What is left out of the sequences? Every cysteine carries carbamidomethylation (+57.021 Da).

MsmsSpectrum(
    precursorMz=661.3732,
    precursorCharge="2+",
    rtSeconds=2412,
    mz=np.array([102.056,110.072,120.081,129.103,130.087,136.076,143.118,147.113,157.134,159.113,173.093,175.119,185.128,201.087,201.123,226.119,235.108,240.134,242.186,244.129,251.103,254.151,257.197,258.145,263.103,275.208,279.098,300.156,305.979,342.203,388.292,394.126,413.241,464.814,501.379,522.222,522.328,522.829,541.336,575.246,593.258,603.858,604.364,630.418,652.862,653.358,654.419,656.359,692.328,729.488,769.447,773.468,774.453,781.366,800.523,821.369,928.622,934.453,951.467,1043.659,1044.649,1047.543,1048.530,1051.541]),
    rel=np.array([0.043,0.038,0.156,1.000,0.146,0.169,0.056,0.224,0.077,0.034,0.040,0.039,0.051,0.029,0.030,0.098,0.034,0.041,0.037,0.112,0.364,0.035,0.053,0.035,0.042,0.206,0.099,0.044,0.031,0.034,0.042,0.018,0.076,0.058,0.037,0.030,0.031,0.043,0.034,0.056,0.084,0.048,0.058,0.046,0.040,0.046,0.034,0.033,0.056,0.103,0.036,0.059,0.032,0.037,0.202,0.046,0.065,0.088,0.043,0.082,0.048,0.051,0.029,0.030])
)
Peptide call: DYDKAVELIKK
Reliability: 99%
PTMs: none
Chemical formula: C60H100N14O19
Backbone bonds with an ion: 10 of 10
Protein match: Peptidase, M16 family (CD630_26610, Q182Z5)
Organism: Clostridioides difficile
Neutral mass: 1320.732 Da
Residues the ladder does not order: none
Fragment annotation:
* 102.056 = imm E
* 129.103 = y1-H2O
* 130.087 = y1-NH3
* 136.076 = imm Y
* 147.113 = y1
* 242.186 = internal IK
* 244.129 = internal DK
* 251.103 = a2
* 257.197 = y2-H2O
* 275.208 = y2
* 279.098 = b2
* 300.156 = internal AVE
* 342.203 = internal VEL
* 388.292 = y3
* 394.126 = b3
* 413.241 = internal AVEL
* 464.814 = y8++
* 501.379 = y4
* 522.222 = b4
* 522.328 = y9++
* 575.246 = b5-H2O
* 593.258 = b5
* 603.858 = y10++
* 604.364 = y10++ isotope
* 630.418 = y5
* 652.862 = parent-NH3++
* 653.358 = parent-NH3++ isotope
* 692.328 = b6
* 729.488 = y6
* 800.523 = y7
* 821.369 = b7
* 928.622 = y8
* 934.453 = b8
* 1043.659 = y9
* 1047.543 = b9

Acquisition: Species of origin: Clostridioides difficile 630. Experimental condition: strain: 630; material: spores; extract: total spore proteins, urea 8 M. Protease: trypsin. The spectra come from Q Exactive HF, and fragmentation was by HCD.